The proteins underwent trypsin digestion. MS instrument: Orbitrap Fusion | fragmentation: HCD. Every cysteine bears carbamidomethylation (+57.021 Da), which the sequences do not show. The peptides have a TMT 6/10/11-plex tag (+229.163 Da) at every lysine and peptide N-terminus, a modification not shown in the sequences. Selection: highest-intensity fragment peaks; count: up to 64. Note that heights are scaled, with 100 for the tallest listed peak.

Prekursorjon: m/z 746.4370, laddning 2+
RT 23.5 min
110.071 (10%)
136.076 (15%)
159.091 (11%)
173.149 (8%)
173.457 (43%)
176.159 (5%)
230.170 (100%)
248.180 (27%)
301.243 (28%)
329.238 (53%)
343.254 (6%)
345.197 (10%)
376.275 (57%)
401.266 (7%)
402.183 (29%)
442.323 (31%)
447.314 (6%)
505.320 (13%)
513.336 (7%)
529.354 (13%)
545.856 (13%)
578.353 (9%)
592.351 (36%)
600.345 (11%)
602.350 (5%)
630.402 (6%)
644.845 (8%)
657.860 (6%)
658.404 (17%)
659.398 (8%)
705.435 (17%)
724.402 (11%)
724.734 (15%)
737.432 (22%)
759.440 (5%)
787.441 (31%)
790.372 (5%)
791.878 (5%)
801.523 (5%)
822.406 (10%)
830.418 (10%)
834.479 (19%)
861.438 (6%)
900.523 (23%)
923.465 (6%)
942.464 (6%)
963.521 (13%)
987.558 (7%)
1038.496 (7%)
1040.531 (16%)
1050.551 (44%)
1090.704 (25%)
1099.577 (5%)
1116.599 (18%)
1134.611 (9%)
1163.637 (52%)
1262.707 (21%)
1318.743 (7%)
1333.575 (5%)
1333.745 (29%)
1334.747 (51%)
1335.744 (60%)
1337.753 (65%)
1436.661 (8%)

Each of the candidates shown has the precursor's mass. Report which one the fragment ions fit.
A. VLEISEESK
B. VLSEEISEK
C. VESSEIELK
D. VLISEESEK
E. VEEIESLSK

Candidate B, VLSEEISEK. The b and y ion matches total 8 for A, 16 for B, 4 for C, 10 for D and 4 for E.

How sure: 0.99
Peak identities:
230.170  cleaved tag
301.243  a1
329.238  b1
376.275  y1
442.323  b2
505.320  y2
529.354  b3
592.351  y3
630.402  a4
658.404  b4
705.435  y4
737.432  precursor-H2O 2+
759.440  a5
787.441  b5
834.479  y5
900.523  b6
963.521  y6
987.558  b7
1050.551  y7
1116.599  b8
1163.637  y8